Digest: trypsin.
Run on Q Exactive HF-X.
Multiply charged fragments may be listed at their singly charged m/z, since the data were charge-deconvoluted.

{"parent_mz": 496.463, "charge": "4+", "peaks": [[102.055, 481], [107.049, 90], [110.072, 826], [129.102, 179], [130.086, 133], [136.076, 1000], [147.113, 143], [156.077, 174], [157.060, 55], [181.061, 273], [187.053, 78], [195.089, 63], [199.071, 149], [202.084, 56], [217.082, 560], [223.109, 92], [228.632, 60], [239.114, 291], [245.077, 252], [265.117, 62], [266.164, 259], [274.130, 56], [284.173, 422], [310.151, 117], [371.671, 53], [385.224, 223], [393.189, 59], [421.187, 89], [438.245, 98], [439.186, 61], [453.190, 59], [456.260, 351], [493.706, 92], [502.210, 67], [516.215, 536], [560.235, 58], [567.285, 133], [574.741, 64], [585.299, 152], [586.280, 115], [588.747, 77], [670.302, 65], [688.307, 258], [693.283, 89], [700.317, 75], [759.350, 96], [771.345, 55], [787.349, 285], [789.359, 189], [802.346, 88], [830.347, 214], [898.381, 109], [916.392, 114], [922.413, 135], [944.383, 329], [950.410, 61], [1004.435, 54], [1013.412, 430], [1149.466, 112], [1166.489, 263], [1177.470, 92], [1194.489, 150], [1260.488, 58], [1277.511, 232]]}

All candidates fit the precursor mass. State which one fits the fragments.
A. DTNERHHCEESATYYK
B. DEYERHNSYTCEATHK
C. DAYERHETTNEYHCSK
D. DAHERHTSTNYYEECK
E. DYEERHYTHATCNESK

DEYERHNSYTCEATHK, candidate B. How many b and y ions match? 2 for A, 14 for B, 1 for C, 2 for D and 3 for E.

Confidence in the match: 99%
Fragment matches: 147.113 (y(1) +K) | 284.173 (y(2) +H) | 385.224 (y(3) +T) | 456.260 (y(4) +A) | 228.632 (y(4)^2) | 585.299 (y(5) +E) | 688.307 (y(6) +C) | 789.359 (y(7) +T) | 245.077 (b(2) +DE) | 693.283 (b(5) +YER) | 830.347 (b(6) +H) | 944.383 (b(7) +N) | 516.215 (b(8)^2 +S) | 1194.489 (b(9) +Y) | 129.102 (y(1)-H2O) | 130.086 (y(1)-NH3) | 266.164 (y(2)-H2O) | 438.245 (y(4)-H2O) | 567.285 (y(5)-H2O) | 670.302 (y(6)-H2O) | 771.345 (y(7)-H2O) | 1013.412 (b(8)-H2O) | 1177.470 (b(9)-NH3) | 588.747 (b(9)-H2O^2) | 1277.511 (b(10)-H2O) | 217.082 (a(2)) | 802.346 (a(6)) | 916.392 (a(7)) | 1166.489 (a(9)) | 202.084 (NS internal) | 239.114 (TH internal) | 265.117 (YT internal) | 310.151 (ATH internal) | 102.055 (E immonium) | 110.072 (H immonium) | 136.076 (Y immonium)